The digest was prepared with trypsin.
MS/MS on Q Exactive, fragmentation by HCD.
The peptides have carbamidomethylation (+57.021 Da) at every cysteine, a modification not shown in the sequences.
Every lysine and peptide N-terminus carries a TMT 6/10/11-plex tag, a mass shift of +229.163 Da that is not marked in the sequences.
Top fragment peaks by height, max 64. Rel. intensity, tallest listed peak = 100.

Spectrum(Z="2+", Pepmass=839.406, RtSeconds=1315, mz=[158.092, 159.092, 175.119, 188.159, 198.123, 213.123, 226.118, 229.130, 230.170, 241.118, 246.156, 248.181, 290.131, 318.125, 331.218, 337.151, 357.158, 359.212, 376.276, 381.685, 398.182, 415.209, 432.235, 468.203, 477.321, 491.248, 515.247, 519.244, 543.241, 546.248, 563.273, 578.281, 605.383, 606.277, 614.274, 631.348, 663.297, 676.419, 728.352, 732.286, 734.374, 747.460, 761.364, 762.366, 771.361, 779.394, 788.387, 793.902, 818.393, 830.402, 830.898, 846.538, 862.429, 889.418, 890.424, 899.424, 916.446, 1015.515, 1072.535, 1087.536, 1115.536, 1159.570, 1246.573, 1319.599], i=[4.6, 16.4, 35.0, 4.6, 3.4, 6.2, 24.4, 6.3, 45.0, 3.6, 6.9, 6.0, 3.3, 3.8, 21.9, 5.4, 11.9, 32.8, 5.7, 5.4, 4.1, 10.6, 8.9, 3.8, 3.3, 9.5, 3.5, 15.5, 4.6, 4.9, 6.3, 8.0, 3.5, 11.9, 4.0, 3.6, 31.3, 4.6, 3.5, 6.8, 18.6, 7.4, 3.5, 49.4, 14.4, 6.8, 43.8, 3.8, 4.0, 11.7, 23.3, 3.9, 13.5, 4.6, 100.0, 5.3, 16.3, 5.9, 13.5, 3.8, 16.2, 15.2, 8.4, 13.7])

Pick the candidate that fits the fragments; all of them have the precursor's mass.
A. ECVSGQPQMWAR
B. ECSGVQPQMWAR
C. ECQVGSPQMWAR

The answer is B, ECSGVQPQMWAR. In terms of matched b and y ions, the counts are 14 for A, 18 for B and 12 for C.

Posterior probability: 99%
Peak labels:
158.092	y1-NH3
159.092	imm. W
175.119	y1
198.123	int. QP-CO
226.118	int. QP
229.130	y2-NH3
230.170	whole tag
246.156	y2
290.131	int. MW-CO
318.125	int. MW
331.218	a1
357.158	int. PQM
359.212	b1
415.209	y3-NH3
432.235	y3
491.248	a2
519.244	b2
543.241	int. PQMW
546.248	y4-NH3
563.273	y4
578.281	a3
606.277	b3
614.274	int. PQMWA
663.297	b4
734.374	a5
762.366	b5
771.361	y6-NH3
788.387	y6
830.402	precursor-H2O(2+)
830.898	precursor-NH3(2+)
862.429	a6
890.424	b6
899.424	y7-NH3
916.446	y7
1015.515	y8
1072.535	y9
1087.536	a8
1115.536	b8
1159.570	y10
1246.573	b9
1319.599	y11